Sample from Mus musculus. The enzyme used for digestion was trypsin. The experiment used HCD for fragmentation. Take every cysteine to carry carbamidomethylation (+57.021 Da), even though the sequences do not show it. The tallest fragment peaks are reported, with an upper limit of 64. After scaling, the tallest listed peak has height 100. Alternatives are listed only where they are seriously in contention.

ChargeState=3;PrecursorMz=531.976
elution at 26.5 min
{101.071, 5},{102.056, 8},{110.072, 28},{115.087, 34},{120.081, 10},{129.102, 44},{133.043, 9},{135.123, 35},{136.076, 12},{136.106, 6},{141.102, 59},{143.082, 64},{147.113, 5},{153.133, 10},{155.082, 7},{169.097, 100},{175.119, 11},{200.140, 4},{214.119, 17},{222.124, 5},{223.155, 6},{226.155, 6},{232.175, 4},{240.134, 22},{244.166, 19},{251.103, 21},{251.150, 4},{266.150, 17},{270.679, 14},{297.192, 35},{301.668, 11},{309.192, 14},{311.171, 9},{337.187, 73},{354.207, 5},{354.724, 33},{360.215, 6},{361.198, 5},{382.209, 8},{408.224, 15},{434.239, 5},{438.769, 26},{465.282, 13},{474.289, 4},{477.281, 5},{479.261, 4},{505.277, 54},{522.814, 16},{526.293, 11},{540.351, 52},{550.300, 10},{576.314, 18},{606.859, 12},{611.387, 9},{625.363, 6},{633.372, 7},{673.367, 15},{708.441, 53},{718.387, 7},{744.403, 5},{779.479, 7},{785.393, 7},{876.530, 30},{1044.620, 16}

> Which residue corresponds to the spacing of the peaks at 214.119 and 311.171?
The peaks are 97.052 apart, matching proline (P) with residue mass 97.053.

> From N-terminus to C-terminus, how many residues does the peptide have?
18 residues long.

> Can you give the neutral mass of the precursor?
1592.906 Da = 3 × (m/z − 1.00728).

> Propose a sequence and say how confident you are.
- AAAPAPAPAPAPAPAKPK - 99%

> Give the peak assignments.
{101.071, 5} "unassigned",{102.056, 8} "unassigned",{110.072, 28} "unassigned",{115.087, 34} "a2",{120.081, 10} "unassigned",{129.102, 44} "y1-H2O",{133.043, 9} "unassigned",{135.123, 35} "unassigned",{136.076, 12} "unassigned",{136.106, 6} "unassigned",{141.102, 59} "unassigned",{143.082, 64} "b2",{147.113, 5} "y1",{153.133, 10} "unassigned",{155.082, 7} "unassigned",{169.097, 100} "unassigned",{175.119, 11} "unassigned",{200.140, 4} "unassigned",{214.119, 17} "b3",{222.124, 5} "unassigned",{223.155, 6} "unassigned",{226.155, 6} "y2-H2O",{232.175, 4} "unassigned",{240.134, 22} "AAP internal",{244.166, 19} "y2",{251.103, 21} "unassigned",{251.150, 4} "unassigned",{266.150, 17} "PAP internal",{270.679, 14} "y5 2+",{297.192, 35} "PAK internal",{301.668, 11} "unassigned",{309.192, 14} "unassigned",{311.171, 9} "b4",{337.187, 73} "APAP internal",{354.207, 5} "unassigned",{354.724, 33} "y7 2+",{360.215, 6} "unassigned",{361.198, 5} "unassigned",{382.209, 8} "b5",{408.224, 15} "unassigned",{434.239, 5} "PAPAP internal",{438.769, 26} "y9 2+",{465.282, 13} "PAPAK internal",{474.289, 4} "y10 2+",{477.281, 5} "unassigned",{479.261, 4} "b6",{505.277, 54} "PAPAPA internal",{522.814, 16} "y11 2+",{526.293, 11} "unassigned",{540.351, 52} "y5",{550.300, 10} "b7",{576.314, 18} "unassigned",{606.859, 12} "y13 2+",{611.387, 9} "y6",{625.363, 6} "unassigned",{633.372, 7} "unassigned",{673.367, 15} "unassigned",{708.441, 53} "y7",{718.387, 7} "b9",{744.403, 5} "unassigned",{779.479, 7} "y8",{785.393, 7} "unassigned",{876.530, 30} "y9",{1044.620, 16} "y11"

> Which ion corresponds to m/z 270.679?
That's y5 2+ at m/z 270.679, in other words the last 5 residues (PAKPK), charge 2+.